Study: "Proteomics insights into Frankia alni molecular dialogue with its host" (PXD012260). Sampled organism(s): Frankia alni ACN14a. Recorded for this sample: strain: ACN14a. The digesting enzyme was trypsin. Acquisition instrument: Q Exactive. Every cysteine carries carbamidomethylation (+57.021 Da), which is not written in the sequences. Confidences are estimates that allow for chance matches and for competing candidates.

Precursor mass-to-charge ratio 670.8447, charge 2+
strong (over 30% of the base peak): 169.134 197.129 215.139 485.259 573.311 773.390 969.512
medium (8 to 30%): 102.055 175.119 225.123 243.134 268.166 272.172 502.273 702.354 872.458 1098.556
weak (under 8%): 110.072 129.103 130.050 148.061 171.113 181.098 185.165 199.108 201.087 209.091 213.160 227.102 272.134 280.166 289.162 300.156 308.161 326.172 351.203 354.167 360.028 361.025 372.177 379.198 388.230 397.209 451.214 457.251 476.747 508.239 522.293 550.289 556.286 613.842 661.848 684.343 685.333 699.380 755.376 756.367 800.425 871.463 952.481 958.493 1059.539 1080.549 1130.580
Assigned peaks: [(175.12, "y1+ +R"), (289.16, "y2+ +N"), (388.23, "y3+ +V"), (502.27, "y4+ +N"), (573.31, "y5+ +A"), (702.35, "y6+ +E"), (773.39, "y7+ +A"), (872.46, "y8+ +V"), (969.51, "y9+ +P"), (485.26, "y9++"), (1098.56, "y10+ +E"), (243.13, "b2+ +EL"), (372.18, "b3+ +E"), (272.13, "y2-NH3+"), (556.29, "y5-NH3+"), (684.34, "y6-H2O+"), (685.33, "y6-NH3+"), (755.38, "y7-H2O+"), (756.37, "y7-NH3+"), (952.48, "y9-NH3+"), (476.75, "y9-NH3++"), (1080.55, "y10-H2O+"), (225.12, "b2-H2O+"), (354.17, "b3-H2O+"), (451.21, "b4-H2O+"), (550.29, "b5-H2O+"), (102.06, "a1+"), (215.14, "a2+"), (169.13, "int. PV-CO"), (171.11, "int. VA"), (197.13, "int. PV"), (199.11, "int. EP-CO"), (201.09, "int. AE"), (209.09, "int. EP-H2O"), (227.10, "int. EP"), (268.17, "int. PVA"), (300.16, "int. VAE"), (308.16, "int. EPV-H2O"), (326.17, "int. EPV"), (397.21, "int. EPVA")]
Top hit: ELEPVAEANVNR - high
Modifications: none; Formula: C56H93N17O21; Cleavages seen: 10 of 11; Species: Frankia alni; Residues whose order the peaks leave open: E1-L2